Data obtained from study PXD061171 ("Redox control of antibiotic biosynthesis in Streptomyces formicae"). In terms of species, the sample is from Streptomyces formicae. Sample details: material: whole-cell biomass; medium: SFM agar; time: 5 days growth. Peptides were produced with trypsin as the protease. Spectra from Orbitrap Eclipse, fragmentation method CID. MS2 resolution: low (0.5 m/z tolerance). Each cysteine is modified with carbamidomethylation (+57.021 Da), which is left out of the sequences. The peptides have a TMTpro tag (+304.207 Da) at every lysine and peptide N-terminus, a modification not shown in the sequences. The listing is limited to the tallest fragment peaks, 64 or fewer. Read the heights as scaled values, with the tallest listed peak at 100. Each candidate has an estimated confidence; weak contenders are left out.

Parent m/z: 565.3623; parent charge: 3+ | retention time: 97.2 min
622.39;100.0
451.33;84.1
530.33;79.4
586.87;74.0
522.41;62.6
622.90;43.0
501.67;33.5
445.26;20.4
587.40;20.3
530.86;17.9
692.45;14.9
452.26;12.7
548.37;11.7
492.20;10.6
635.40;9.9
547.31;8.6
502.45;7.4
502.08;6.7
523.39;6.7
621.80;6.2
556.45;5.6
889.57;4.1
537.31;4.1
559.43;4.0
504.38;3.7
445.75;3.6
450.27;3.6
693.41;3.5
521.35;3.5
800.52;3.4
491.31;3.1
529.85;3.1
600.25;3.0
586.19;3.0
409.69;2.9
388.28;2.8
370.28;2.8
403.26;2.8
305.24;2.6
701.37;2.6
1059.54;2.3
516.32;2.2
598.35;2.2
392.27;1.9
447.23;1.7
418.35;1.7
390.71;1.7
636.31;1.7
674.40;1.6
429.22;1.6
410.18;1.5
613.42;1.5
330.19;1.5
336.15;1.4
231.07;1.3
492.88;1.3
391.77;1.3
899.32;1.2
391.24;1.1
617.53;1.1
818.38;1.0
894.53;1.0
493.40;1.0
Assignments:
451.33 → y1
522.41 → y2
635.40 → y3
692.45 → y4
403.26 → y5^2
409.69 → b5^2
889.57 → b6
445.26 → b6^2
501.67 → b7^2
1059.54 → b8
530.33 → b8^2
586.87 → b9^2
622.39 → b10^2
504.38 → y2-H2O
800.52 → b5-H2O
452.26 → y1 M+1
523.39 → y2 M+1
636.31 → y3 M+1
693.41 → y4 M+1
Sequence: SELLAALGIAK 99%
Chemical formula: C65[13C]14H138N14[15N]4O21; Explained intensity: 71%; Bonds covered: 6 of 10; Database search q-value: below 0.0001; Source protein: DNA/RNA helicase of DEAD/DEAH box family (KY5_3020, A0A291Q900); Position in protein: 900-910; Neutral mass: 1693.065 Da